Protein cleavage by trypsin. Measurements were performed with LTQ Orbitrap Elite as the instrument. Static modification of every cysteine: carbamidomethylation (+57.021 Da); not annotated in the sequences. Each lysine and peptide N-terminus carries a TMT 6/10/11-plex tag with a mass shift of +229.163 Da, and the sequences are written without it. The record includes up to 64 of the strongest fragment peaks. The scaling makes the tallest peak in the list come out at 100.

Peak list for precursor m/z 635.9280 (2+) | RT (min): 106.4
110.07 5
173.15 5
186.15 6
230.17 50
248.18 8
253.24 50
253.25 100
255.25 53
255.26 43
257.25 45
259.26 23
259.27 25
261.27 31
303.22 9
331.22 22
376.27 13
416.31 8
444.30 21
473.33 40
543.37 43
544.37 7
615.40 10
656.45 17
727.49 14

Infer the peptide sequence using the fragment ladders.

Precursor m/z 635.9280 at 2+ works out to 1269.841 Da neutral mass.

y series | from C-terminus | start H2O + H+ (19.018):
y1 376.27: +357.25 = K(+229.16)
y2 473.33: +97.06 = P
y3 544.37: +71.04 = A
y4 615.40: +71.03 = A
Last y ion to whole peptide (MH+): 655.45 = an unread stretch

For the b series, read from the N-terminus and start from a proton (1.007):
b1 331.22: +330.21 = T with the terminal +229.16
b2 444.30: +113.08 = L/I
b3 543.37: +99.07 = V
b4 656.45: +113.08 = L/I
b5 727.49: +71.04 = A
Between the last b ion and the whole peptide (MH+ - H2O): 525.35 = an unread stretch

The peptide matched here is TIVIAAPK; its mass is calculated as 1269.843 Da. These steps cannot tell L from I.

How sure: very strong, 99%
Fragment annotation:
intact tag 230.17
a1 303.22
b1 331.22
y1 376.27
a2 416.31
b2 444.30
y2 473.33
b3 543.37
y3 544.37
y4 615.40
b4 656.45
b5 727.49